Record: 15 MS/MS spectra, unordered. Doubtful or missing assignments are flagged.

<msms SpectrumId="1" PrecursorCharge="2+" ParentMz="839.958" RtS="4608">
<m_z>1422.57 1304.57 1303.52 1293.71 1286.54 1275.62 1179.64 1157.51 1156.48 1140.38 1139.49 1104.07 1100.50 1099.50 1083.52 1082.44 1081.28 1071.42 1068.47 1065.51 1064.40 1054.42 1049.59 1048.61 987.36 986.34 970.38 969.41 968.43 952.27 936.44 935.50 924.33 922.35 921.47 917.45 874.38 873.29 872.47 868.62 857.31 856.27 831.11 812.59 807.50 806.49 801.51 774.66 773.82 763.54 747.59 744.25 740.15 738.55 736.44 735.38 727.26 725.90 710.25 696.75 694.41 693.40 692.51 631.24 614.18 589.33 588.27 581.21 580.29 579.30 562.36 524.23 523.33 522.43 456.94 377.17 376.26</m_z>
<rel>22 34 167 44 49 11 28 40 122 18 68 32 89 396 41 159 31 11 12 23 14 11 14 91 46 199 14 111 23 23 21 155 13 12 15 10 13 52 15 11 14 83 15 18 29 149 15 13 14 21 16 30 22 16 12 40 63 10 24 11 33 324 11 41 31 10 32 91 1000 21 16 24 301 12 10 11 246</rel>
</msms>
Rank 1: NAAENMLEILGFK[TMT6plex]
ID confidence: 99%
Annotation: 580.29 y3+; 1099.50 b10+; 693.40 y4+; 523.33 y2+; 376.26 y1+; 986.34 b9+; 1303.52 b12+; 1082.44 b10-NH3+; 935.50 y6+; 806.49 y5+; 1156.48 b11+; 969.41 b9-NH3+; 1048.61 y7+; 581.21 y3+ isotope; 1100.50 b10+ isotope; 856.27 b8-NH3+; 1139.49 b11-NH3+; 727.26 b7-NH3+; 873.29 b8+; 1286.54 b12-NH3+; 987.36 b9+ isotope; 1293.71 y9+; 1083.52 b10-NH3+ isotope; 631.24 b6+; 1157.51 b11+ isotope; 1304.57 b12+ isotope; 694.41 y4+ isotope; 614.18 b6-NH3+; 744.25 b7+; 807.50 y5+ isotope; 1179.64 y8+; 524.23 y2+ isotope; 968.43 b9-H2O+; 936.44 y6+ isotope; 1140.38 b11-NH3+ isotope; 857.31 b8-NH3+ isotope; 970.38 b9-NH3+ isotope; 1049.59 y7+ isotope; 874.38 b8+ isotope; 377.17 y1+ isotope

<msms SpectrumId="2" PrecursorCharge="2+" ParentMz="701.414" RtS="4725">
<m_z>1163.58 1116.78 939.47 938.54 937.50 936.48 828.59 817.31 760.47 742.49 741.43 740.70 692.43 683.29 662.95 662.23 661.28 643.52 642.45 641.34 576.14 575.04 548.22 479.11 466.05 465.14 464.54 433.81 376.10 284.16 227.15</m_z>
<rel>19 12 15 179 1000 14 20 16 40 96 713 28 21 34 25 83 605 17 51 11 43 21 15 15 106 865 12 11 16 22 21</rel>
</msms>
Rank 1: [TMT6plex]-LLSVVPVPEGY
ID confidence: 85%
Runners-up: anything else - 15%
Annotation: 937.50 b7+; 465.14 y4+; 741.43 b5+; 661.28 y6+; 938.54 b7+ isotope; 466.05 y4+ isotope; 742.49 b5+ isotope; 662.23 y6+ isotope; 642.45 b4+; 760.47 y7+; 692.43 precursor-H2O++; 1163.58 b9+; 643.52 b4+ isotope

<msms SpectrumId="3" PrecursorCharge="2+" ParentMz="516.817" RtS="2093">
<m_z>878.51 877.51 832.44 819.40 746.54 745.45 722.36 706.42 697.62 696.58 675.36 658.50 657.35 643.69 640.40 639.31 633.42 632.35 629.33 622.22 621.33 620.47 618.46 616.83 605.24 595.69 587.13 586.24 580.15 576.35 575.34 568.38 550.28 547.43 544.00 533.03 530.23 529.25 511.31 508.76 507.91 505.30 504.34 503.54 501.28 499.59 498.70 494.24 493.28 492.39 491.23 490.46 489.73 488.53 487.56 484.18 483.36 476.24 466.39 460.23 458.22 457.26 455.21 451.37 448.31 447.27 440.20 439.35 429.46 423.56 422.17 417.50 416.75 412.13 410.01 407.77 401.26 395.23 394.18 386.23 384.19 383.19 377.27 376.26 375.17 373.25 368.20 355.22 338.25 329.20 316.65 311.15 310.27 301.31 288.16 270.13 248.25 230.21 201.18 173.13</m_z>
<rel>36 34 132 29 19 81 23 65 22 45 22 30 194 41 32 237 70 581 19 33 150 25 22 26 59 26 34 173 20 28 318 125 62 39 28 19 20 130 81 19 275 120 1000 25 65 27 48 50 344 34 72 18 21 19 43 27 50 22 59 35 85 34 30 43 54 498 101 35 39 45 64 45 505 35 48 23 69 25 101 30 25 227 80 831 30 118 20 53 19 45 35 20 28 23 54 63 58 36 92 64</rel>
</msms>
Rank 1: TVSLGAGAK[TMT6plex]
ID confidence: 99%
Annotation: 504.34 y3+; 376.26 y1+; 632.35 y5+; 416.75 y7++; 447.27 y2+; 575.34 y4+; 507.91 precursor-H2O++; 639.31 b8-H2O+; 383.19 b4-H2O+; 657.35 b8+; 586.24 b7+; 832.44 y7+; 529.25 b6+; 505.30 y3+ isotope; 373.25 y6++ or a4+; 440.20 b5-H2O+; 201.18 b2+; 458.22 b5+; 745.45 y6+; 511.31 b6-H2O+; 377.27 y1+ isotope; 633.42 y5+ isotope; 401.26 b4+; 173.13 a2+; 270.13 b3-H2O+; 448.31 y2+ isotope; 288.16 b3+; 587.13 b7+ isotope; 640.40 b8-H2O+ isotope; 658.50 b8+ isotope; 576.35 y4+ isotope; 384.19 b4-H2O+ isotope; 530.23 b6+ isotope; 746.54 y6+ isotope

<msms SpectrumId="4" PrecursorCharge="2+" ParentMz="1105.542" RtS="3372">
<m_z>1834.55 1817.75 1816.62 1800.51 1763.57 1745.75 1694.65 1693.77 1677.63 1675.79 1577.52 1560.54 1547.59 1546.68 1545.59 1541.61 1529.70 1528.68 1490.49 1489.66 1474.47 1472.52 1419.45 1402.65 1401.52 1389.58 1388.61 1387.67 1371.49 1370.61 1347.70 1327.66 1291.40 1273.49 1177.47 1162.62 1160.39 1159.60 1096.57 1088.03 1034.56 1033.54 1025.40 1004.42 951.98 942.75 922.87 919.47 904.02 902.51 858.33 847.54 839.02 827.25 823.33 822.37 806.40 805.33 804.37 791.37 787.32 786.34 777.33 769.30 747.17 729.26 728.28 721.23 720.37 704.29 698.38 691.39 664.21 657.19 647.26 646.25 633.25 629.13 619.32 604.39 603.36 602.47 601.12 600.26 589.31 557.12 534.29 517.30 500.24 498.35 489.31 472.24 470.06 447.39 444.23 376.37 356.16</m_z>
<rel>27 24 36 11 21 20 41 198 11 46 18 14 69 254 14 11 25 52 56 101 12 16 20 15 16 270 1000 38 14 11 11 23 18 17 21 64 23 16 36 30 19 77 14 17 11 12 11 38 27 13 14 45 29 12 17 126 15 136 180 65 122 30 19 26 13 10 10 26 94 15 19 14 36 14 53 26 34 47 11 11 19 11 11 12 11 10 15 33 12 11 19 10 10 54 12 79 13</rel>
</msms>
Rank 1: MASNIFGTPEENQASWAK[TMT6plex]
ID confidence: 99%
Annotation: 1388.61 y10+; 1389.58 y10+ isotope; 1546.68 y12+; 1693.77 y13+; 804.37 b8-H2O+; 822.37 b8+; 1489.66 y11+; 720.37 y4+; 376.37 y1+; 1033.54 y7+; 1547.59 y12+ isotope; 791.37 y5+; 1162.62 y8+; 447.39 y2+; 647.26 b6-NH3+; 1528.68 y12-H2O+; 1675.79 y13-H2O+; 847.54 y13++; 1694.65 y13+ isotope; 1096.57 precursor-H2O++; 1816.62 b17-H2O+; 664.21 b6+; 633.25 y3+; 517.30 b5+; 904.02 y14++; 721.23 b7+; 1160.39 b11-NH3+; 1763.57 b16+; 1177.47 b11+; 1419.45 b13+; 1034.56 y7+ isotope; 823.33 b8+ isotope

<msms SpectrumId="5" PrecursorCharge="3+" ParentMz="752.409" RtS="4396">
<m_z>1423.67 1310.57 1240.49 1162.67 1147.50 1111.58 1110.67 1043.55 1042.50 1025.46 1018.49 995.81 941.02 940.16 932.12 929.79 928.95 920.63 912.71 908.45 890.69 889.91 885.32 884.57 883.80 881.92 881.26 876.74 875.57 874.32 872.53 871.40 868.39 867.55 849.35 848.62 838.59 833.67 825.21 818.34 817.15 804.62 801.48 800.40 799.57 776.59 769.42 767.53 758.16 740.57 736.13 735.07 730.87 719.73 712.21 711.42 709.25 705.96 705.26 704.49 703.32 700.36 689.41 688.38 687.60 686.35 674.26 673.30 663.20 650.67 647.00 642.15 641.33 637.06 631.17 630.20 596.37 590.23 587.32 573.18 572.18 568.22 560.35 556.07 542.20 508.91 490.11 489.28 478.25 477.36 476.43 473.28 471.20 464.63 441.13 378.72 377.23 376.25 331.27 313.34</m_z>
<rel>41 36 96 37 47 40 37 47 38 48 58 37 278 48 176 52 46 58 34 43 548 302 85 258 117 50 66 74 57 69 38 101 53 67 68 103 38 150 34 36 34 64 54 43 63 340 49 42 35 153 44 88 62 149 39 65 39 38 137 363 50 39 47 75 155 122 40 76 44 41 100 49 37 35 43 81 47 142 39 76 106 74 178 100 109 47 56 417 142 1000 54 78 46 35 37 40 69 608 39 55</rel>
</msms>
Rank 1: HDMLAWINESLQLNLTK[TMT6plex]
ID confidence: 99%
Annotation: 477.36 y2+; 376.25 y1+; 704.49 y4+; 776.59 b13++; 889.91 b15++; 833.67 b14++; 719.73 b12++; 590.23 y3+ or b10-H2O++; 478.25 y2+ isotope; 556.07 b9++; 647.00 b11-H2O++; 568.22 b5+; 377.23 y1+ isotope; 867.55 b7+; 799.57 y5-H2O+; 1310.57 b11+

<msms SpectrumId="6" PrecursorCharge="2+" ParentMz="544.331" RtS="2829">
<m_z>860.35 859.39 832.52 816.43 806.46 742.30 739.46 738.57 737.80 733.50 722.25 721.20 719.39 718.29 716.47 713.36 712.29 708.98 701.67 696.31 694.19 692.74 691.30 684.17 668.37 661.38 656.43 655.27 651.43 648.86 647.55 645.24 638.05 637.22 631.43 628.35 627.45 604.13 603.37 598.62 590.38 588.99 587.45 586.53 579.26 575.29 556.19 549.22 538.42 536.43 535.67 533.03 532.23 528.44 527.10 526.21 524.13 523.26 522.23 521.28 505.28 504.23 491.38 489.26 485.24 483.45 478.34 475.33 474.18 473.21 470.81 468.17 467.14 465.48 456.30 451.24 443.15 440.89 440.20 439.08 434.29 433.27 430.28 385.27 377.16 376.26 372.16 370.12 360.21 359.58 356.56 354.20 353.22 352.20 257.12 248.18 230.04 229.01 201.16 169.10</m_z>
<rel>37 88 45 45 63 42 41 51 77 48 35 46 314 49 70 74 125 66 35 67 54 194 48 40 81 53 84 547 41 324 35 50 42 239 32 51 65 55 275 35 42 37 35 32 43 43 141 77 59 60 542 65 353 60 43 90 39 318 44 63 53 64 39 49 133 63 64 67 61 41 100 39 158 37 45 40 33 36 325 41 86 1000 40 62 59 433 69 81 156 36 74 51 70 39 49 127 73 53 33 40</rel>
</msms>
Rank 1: EELLAVGK[TMT6plex]
ID confidence: 98%
Annotation: 433.27 y2+; 655.27 b6+; 535.67 precursor-H2O++; 376.26 y1+; 532.23 y3+; 603.37 y4+; 637.22 b6-H2O+; 467.14 b4-H2O+; 556.19 b5+; 485.24 b4+; 712.29 b7+; 470.81 y7-H2O++; 434.29 y2+ isotope; 656.43 b6+ isotope; 713.36 b7+ isotope; 716.47 y5+; 372.16 b3+; 533.03 y3+ isotope; 377.16 y1+ isotope; 638.05 b6-H2O+ isotope; 468.17 b4-H2O+ isotope

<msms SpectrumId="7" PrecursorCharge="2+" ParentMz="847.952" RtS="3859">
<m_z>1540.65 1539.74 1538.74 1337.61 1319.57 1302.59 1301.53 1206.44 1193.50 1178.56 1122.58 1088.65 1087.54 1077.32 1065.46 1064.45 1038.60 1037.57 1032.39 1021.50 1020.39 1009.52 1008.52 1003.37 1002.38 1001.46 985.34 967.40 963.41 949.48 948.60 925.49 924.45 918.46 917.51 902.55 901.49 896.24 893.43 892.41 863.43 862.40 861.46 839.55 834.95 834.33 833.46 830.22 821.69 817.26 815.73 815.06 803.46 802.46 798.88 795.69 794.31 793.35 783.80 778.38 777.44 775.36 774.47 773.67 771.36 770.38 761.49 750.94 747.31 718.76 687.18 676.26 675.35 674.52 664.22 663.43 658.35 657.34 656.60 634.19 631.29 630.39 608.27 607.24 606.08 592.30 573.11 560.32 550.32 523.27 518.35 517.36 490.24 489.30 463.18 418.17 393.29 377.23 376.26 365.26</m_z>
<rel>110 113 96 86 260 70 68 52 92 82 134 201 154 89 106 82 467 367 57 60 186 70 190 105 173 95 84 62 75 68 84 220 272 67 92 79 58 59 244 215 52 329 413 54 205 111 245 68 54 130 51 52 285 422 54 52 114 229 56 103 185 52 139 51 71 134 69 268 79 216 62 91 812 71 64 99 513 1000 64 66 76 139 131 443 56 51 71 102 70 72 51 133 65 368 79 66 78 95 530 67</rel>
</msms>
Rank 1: LDSADANFSVWIK[TMT6plex]
ID confidence: 99%
Annotation: 657.34 y3-H2O+; 675.35 y3+; 376.26 y1+; 658.35 y3-H2O+ isotope; 861.46 y5+; 489.30 y2+; 1319.57 b12+; 1008.52 y6+; 1020.39 b10+; 1002.38 b10-H2O+; 774.47 y4+; 1122.58 y7+; 817.26 b8-NH3+; 834.33 b8+; 377.23 y1+ isotope; 1193.50 y8+; 676.26 y3+ isotope; 573.11 b6+; 1009.52 y6+ isotope; 1302.59 b12-NH3+; 1301.53 b12-H2O+; 490.24 y2+ isotope; 687.18 b7+; 1021.50 b10+ isotope; 775.36 y4+ isotope; 1206.44 b11+

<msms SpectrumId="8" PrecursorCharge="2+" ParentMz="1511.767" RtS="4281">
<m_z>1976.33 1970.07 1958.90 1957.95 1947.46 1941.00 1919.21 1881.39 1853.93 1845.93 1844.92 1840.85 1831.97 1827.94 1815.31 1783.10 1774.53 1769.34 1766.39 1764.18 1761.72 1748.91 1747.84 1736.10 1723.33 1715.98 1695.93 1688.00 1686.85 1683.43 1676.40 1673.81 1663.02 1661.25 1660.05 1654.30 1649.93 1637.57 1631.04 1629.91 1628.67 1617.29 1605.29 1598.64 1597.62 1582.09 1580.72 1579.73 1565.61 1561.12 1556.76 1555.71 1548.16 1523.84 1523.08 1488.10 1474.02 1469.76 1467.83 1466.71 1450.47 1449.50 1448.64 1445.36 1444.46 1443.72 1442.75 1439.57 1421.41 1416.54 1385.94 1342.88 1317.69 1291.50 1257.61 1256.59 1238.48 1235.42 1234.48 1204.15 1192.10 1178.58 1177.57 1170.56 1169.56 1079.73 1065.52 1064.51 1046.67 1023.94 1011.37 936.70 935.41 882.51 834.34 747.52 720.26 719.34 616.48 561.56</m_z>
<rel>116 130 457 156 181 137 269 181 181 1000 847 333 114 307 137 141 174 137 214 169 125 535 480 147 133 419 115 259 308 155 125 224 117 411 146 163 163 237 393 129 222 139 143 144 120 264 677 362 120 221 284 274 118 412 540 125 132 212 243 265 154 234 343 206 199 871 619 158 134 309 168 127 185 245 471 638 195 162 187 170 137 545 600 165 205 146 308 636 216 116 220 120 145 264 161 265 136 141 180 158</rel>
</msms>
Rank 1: [TMT6plex]-AVSEMSTEIGTMISVSSAEYGTNAK[TMT6plex] via the M+1 peak
ID confidence: 99%
Annotation: 1845.93 y16+ isotope; 1844.92 y16+; 1256.59 y10+; 1064.51 b8+; 1442.75 y12+; 1177.57 b9+; 1178.58 b9+ isotope; 1748.91 b15-H2O+ isotope; 1747.84 b15-H2O+; 1257.61 y10+ isotope; 1579.73 b13+; 1448.64 b12-H2O+; 1065.52 b8+ isotope; 1686.85 y14+; 1827.94 y16-NH3+; 1556.76 y13+ isotope; 1555.71 y13+; 1466.71 b12+; 747.52 b5+; 882.51 y6+; 1688.00 y14+ isotope; 1467.83 b12+ isotope; 1449.50 b12-H2O+ isotope; 1011.37 y7+; 1169.56 y9+; 1234.48 b10+; 1317.69 b11-H2O+; 616.48 b4+; 1170.56 y9+ isotope; 1235.42 b10+ isotope; 834.34 b6+; 1957.95 y17+; 935.41 b7+; 719.34 y5+ or a5+; 1941.00 y17-NH3+

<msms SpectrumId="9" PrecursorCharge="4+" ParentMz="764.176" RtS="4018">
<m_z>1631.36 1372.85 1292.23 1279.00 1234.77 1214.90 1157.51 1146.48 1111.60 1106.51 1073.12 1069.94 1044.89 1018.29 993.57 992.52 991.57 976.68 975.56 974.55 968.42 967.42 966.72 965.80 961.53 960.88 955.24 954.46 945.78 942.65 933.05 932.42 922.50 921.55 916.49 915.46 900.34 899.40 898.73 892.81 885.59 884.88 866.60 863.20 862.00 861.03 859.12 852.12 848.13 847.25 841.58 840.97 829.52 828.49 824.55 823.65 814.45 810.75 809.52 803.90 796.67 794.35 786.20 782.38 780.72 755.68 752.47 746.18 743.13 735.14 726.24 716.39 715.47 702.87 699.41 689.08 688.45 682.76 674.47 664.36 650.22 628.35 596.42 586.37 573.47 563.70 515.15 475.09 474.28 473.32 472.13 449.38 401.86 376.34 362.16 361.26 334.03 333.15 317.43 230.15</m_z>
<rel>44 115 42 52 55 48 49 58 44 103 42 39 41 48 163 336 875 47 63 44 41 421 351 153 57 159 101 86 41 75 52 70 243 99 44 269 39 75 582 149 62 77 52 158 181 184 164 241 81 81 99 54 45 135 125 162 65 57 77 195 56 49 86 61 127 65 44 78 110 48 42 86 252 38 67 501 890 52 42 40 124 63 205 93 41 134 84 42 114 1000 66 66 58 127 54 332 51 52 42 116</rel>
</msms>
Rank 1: [TMT6plex]-LETHMTPEMFRTPLHEIALSIK[TMT6plex] via the M+1 peak
ID confidence: 35%
Runners-up: anything else - 65%
Annotation: 803.90 y12++; 376.34 y1+; 650.22 b9++; 1106.51 y17++; 841.58 b5+; 942.65 b6+; 1234.77 y9-H2O+; 726.24 y11++; 573.47 b3+

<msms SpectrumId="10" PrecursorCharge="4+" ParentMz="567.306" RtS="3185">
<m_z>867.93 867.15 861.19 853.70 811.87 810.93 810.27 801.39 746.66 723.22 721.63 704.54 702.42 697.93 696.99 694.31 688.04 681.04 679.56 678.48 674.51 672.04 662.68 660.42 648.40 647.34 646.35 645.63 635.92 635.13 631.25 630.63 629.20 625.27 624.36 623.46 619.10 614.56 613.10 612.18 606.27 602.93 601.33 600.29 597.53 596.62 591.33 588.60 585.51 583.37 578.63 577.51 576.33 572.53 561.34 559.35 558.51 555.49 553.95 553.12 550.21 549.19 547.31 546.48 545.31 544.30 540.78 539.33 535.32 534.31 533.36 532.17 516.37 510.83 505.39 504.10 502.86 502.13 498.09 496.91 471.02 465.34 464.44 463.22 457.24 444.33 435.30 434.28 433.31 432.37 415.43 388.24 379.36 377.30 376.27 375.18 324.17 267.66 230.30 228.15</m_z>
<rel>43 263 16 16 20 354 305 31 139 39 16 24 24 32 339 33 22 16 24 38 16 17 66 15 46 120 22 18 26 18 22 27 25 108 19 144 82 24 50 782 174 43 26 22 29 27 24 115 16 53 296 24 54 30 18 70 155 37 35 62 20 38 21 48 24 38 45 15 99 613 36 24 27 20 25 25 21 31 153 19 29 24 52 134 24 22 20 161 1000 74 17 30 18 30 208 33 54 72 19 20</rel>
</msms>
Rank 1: EHLGHESDNLLFVQITGK[TMT6plex]
ID confidence: 99%
Annotation: 433.31 y2+; 612.18 b16+++; 534.31 y3+; 696.99 b12++; 810.27 b14++; 578.63 b15+++; 867.15 b15++; 376.27 y1+; 434.28 y2+ isotope; 498.09 b13+++; 623.46 b11++; 746.66 b13++; 647.34 y4+; 535.32 y3+ isotope; 648.40 y4+ isotope; 377.30 y1+ isotope

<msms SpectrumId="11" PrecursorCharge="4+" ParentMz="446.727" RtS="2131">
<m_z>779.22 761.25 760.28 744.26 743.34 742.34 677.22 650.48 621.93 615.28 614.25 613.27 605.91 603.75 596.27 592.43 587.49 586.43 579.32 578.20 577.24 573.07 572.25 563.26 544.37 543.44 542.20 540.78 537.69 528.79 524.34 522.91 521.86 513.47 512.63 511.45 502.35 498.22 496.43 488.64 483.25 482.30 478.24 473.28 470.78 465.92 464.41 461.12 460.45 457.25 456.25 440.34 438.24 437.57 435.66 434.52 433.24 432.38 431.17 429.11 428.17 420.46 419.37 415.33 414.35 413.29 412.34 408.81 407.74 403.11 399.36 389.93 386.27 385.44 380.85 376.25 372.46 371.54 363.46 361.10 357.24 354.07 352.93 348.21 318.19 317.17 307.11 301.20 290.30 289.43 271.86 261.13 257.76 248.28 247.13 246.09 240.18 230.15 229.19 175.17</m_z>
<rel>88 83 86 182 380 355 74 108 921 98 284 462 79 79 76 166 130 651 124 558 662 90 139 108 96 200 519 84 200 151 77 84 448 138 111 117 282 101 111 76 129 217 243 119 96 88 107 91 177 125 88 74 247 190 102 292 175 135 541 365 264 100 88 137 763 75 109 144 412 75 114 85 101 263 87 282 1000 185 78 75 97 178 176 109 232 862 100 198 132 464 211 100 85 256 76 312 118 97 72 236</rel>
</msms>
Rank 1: [TMT6plex]-ALQAEMNHFHSNR
ID confidence: 99%
Annotation: 621.93 y10++; 414.35 b2+; 586.43 y9++; 542.20 b3+; 289.43 y2+; 613.27 b4+; 521.86 y8++; 742.34 b5+ or y12++; 376.25 y3+; 175.17 y1+; 301.20 b1+; 415.33 b2+ isotope; 399.36 y6++; 456.25 y7++; 524.34 b3-H2O+; 596.27 b4-NH3+

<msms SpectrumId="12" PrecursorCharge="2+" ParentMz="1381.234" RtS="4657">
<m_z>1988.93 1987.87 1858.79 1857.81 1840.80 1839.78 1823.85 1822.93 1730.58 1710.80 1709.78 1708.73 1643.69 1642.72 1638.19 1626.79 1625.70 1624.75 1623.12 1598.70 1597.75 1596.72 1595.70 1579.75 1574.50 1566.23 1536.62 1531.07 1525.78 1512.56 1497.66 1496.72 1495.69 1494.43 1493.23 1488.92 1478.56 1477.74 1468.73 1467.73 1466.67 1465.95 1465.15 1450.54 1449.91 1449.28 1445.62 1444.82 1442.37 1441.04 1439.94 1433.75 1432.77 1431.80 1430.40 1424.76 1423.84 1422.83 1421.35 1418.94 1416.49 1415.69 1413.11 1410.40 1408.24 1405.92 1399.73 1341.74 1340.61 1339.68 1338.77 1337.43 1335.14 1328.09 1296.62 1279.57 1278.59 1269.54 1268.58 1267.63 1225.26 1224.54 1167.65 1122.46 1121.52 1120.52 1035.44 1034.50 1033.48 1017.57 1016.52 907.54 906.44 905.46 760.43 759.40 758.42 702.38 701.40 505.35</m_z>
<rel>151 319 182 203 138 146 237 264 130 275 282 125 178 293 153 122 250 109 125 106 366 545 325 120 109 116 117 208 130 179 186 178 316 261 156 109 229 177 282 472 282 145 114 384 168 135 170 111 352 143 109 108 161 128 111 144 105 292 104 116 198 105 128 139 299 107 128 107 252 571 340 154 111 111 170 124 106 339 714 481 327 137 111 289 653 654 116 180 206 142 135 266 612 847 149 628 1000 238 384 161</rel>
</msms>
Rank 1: NLSPVVSNELLEQAFSQFGPVEK[TMT6plex]
ID confidence: 99%
Annotation: 758.42 y5+; 905.46 y6+; 1120.52 y8+; 759.40 y5+ isotope; 906.44 y6+ isotope; 1267.63 y9+; 701.40 y4+; 1338.77 y10+; 1595.70 y12+; 1466.67 y11+; 1033.48 y7+; 1477.74 b14-NH3+; 505.35 y2+; 1839.78 b17-NH3+; 1840.80 b17-NH3+ isotope; 1016.52 y7-NH3+; 1708.73 y13+; 1624.75 b15-NH3+; 1278.59 b12-NH3+

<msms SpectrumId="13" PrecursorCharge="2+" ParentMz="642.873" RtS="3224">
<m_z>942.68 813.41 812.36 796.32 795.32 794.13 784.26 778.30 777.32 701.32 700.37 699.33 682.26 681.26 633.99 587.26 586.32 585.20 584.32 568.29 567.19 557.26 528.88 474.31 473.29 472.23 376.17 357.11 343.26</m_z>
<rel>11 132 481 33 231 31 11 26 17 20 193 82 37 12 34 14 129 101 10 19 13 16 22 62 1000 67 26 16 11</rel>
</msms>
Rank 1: DINELNLPK[TMT6plex]
ID confidence: 99%
Annotation: 473.29 y2+; 812.36 b7+; 795.32 b7-NH3+; 700.37 y4+; 586.32 y3+; 585.20 b5+; 699.33 b6+; 474.31 y2+ isotope; 682.26 b6-NH3+; 633.99 precursor-H2O++; 796.32 b7-NH3+ isotope; 376.17 y1+; 528.88 y7++; 701.32 y4+ isotope; 587.26 y3+ isotope; 567.19 b5-H2O+; 681.26 b6-H2O+

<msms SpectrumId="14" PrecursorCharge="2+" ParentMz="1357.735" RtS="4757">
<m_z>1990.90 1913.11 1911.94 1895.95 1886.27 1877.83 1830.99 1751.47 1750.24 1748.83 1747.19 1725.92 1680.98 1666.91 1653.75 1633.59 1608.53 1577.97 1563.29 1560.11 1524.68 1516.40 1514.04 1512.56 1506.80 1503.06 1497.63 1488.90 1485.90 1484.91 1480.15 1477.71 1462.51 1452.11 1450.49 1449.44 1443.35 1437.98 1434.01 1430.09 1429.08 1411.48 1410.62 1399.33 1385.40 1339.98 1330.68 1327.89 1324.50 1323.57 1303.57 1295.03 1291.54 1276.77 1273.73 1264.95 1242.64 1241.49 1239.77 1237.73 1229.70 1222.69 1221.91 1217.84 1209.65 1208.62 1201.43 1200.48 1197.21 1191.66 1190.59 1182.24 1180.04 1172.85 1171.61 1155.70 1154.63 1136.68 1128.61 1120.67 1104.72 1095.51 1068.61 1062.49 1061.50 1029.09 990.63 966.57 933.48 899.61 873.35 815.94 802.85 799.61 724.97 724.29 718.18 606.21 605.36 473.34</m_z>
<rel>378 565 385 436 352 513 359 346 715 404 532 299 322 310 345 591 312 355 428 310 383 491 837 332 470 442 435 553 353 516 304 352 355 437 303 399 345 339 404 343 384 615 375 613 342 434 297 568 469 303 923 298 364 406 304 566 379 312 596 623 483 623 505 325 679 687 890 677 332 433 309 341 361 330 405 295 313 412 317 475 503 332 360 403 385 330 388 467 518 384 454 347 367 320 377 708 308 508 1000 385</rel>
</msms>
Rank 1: [TMT6plex]-FIDITNQ[Deamidated]EISDLEEIGFGSK[TMT6plex]
ID confidence: 40%
Runners-up: [TMT6plex]-FIDITNQEISDLEEIGFGSK[TMT6plex] via the M+1 peak - 25%; [TMT6plex]-FIDITN[Deamidated]QEISDLEEIGFGSK[TMT6plex] - 15%; anything else - 20%
Either deamidation, or the instrument picked a heavier isotope.
Annotation for the leading candidate: 605.36 b3+; 724.29 y5+; 1208.62 y9+; 933.48 b6+; 1877.83 b14+; 606.21 b3+ isotope; 1506.80 b11+; 966.57 y7+; 1895.95 y15+; 1191.66 b8+; 1748.83 b13+; 1062.49 b7+; 1990.90 b15+; 1410.62 y11+; 1095.51 y8+; 1323.57 y10+

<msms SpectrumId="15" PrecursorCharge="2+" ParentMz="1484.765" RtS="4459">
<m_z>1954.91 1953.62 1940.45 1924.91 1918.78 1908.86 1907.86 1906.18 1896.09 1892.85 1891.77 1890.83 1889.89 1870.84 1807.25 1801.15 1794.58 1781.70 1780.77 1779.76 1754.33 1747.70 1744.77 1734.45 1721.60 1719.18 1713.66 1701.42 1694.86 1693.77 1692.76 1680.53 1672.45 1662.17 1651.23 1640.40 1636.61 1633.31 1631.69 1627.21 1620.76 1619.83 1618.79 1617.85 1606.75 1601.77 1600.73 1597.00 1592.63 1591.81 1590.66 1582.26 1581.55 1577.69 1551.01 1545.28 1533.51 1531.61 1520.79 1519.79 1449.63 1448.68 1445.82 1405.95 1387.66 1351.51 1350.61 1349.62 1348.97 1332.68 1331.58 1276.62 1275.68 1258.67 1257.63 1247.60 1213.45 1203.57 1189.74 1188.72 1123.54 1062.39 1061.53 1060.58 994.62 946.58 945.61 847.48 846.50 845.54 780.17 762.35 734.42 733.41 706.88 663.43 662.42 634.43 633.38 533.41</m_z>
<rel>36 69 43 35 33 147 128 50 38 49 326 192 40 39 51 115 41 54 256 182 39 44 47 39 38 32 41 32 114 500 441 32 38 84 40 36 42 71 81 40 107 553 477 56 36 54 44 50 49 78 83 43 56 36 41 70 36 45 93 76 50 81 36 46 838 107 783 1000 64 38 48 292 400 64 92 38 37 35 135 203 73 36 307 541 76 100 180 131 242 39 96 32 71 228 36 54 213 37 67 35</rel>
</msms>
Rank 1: [TMT6plex]-GVFEAIVDQSPFVPEETMEEQK[TMT6plex] via the M+1 peak
ID confidence: 99%
Annotation: 1349.62 y9+; 1350.61 y9+ isotope; 1619.83 b13+ isotope; 1060.58 b8+; 1693.77 y12+ isotope; 1618.79 b13+; 1692.76 y12+; 1275.68 b10+; 1061.53 b8+ isotope; 1276.62 b10+ isotope; 846.50 b6+; 733.41 b5+; 662.42 b4+; 1188.72 b9+; 1890.83 y14-NH3+; 1779.76 y13+; 945.61 b7+; 1908.86 y14+ isotope; 1189.74 b9+ isotope; 847.48 b6+ isotope; 1907.86 y14+; 946.58 b7+ isotope; 1257.63 b10-H2O+; 1448.68 y10+; 994.62 y6+; 1519.79 b12+; 1123.54 y7+; 734.42 b5+ isotope; 633.38 y3+; 1601.77 b13-NH3+; 663.43 b4+ isotope; 1449.63 y10+ isotope; 1331.58 y9-H2O+; 1600.73 b13-H2O+; 1889.89 y14-H2O+; 1247.60 a10+; 1577.69 y11-H2O+; 533.41 b3+; 762.35 y4+

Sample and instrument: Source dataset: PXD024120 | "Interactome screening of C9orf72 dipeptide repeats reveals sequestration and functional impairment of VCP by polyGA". The biological source of the sample is Homo sapiens. Sample conditions: strain: HEK293T; material: cells; extract: streptavidin pull-down of biotinylated proteins; mixed conditions: BioID2 alone, BioID2-polyGP, -polyGA, -polyPA, -polyGR, -polyPR, pools. The protease used was trypsin. How were the spectra acquired? On Orbitrap Fusion Lumos, using CID. MS2 resolution: low (0.5 m/z tolerance).